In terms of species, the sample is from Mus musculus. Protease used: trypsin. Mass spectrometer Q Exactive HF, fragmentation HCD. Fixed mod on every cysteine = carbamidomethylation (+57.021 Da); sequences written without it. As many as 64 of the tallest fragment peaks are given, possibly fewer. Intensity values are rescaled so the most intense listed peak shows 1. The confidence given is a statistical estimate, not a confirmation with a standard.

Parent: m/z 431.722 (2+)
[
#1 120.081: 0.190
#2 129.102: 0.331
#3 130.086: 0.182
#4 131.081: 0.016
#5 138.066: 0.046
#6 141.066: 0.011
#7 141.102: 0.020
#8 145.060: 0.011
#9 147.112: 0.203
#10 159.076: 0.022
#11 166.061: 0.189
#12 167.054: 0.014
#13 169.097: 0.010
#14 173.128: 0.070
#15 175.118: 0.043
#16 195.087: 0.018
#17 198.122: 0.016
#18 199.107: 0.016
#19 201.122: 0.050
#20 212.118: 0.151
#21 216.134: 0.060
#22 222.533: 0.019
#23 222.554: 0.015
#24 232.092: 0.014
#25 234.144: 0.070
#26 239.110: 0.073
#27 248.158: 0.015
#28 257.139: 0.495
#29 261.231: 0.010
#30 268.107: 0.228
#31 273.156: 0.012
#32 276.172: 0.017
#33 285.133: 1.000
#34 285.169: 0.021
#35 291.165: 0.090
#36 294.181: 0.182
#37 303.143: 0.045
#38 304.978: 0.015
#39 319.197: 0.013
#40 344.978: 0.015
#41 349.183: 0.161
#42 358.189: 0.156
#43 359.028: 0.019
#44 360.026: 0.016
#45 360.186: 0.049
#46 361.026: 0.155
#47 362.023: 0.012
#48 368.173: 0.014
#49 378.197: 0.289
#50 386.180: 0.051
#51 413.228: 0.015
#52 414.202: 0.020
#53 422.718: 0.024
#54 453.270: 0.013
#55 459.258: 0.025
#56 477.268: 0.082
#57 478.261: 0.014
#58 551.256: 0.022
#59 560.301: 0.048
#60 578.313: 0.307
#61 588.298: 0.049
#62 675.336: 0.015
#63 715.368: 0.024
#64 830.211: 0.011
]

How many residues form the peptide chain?
Length: 8 residues.

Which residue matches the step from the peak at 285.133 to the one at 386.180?
Gap 101.047: threonine (T), residue mass 101.048.

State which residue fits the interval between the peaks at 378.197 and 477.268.
The gap equals 99.071 and corresponds to valine (V), which has a residue mass of 99.068.

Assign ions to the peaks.
147.11	y1
234.14	y2
291.17	y3
378.20	y4
477.27	y5
578.31	y6
715.37	y7
358.19	y7++
285.13	b2
386.18	b3
129.10	y1-H2O
130.09	y1-NH3
216.13	y2-H2O
273.16	y3-H2O
360.19	y4-H2O
459.26	y5-H2O
560.30	y6-H2O
349.18	y7-H2O++
368.17	b3-H2O
257.14	a2
422.72	parent-H2O++
145.06	int SG
173.13	int TV-CO
201.12	int TV
232.09	int SGS
120.08	imm F

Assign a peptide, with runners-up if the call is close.
FHTVSGSK, firm, 99%

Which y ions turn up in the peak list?
y1, y2, y3, y4, y5, y6 and y7.

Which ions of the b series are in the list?
b2 and b3.